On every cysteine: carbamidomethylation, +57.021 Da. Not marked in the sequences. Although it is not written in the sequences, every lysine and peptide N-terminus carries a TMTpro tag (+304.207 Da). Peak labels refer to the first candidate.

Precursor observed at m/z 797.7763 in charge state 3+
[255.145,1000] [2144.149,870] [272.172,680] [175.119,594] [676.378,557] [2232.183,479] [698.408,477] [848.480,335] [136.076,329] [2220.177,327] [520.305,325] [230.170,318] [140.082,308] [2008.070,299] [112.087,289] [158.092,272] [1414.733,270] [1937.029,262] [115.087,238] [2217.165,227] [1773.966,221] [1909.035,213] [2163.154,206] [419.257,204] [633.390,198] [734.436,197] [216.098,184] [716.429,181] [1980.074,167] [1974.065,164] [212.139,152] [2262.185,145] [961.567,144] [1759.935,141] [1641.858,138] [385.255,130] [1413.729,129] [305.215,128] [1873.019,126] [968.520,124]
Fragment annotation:
y1+ +R 175.119
y2+ +P 272.172
y3+ +L 385.255
y6+ +GYA 676.378
b1+ +N 419.257
b2+ +T 520.305
b3+ +L 633.390
b4+ +T 734.436
b5+ +N 848.480
b6+ +I 961.567
b15++ 968.520
y1-NH3+ 158.092
y2-NH3+ 255.145
y13-NH3+ 1413.729
b4-H2O+ 716.429
TN internal 216.098
imm(R-NH3) 112.087
imm(Y) 136.076
tag ion 305.215
Rank 1: NTLTNIAMRPGLEGYALPR
Match confidence: near certain
Alternative assignments: none
Chemical formula: C99[13C]7H176N28[15N]2O30S
Calculated mass: 2390.3065 Da
Mass error: +0.2 ppm
Explained intensity: 51%
Neutral mass: 2390.307 Da

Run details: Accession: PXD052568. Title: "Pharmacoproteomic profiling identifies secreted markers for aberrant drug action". The analysed material came from Homo sapiens. Conditions of this sample: strain: HepaRG. For digestion, trypsin was used.